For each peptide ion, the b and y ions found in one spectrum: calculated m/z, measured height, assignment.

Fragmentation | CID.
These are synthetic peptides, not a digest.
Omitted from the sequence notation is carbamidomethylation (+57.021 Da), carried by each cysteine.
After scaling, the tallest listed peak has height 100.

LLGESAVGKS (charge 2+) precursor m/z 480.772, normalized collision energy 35
734.368(100) = y8
428.250(45) = b9^2
227.175(30) = b2
670.377(19) = b7
413.239(14) = b4
291.166(12) = y3
548.304(12) = y6
855.493(10) = b9
390.235(8) = y4
424.230(8) = y9^2
571.309(8) = b6
727.398(8) = b8
461.272(7) = y5
847.452(7) = y9
234.145(5) = y2
367.688(5) = y8^2
284.197(4) = b3
677.346(4) = y7
274.656(1) = y6^2
339.177(1) = y7^2
500.271(1) = b5

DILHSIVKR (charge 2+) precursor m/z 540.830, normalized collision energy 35
602.398(100) = y5
426.774(88) = y7^2
370.232(68) = y6^2
739.457(66) = y6
483.316(55) = y8^2
479.261(25) = b4
515.366(24) = y4
852.541(19) = y7
175.119(18) = y1
229.118(17) = b2
402.282(15) = y3
778.446(11) = b7
566.293(10) = b5
906.541(10) = b8
303.214(6) = y2
679.377(6) = b6
258.187(3) = y4^2
342.202(3) = b3
453.774(2) = b8^2
240.134(1) = b4^2
301.703(1) = y5^2

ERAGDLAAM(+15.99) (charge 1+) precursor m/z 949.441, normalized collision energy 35
529.237(100) = b5
820.398(46) = y8
784.395(40) = b8
713.358(8) = b7
642.321(6) = b6
357.188(3) = b3
593.260(2) = y6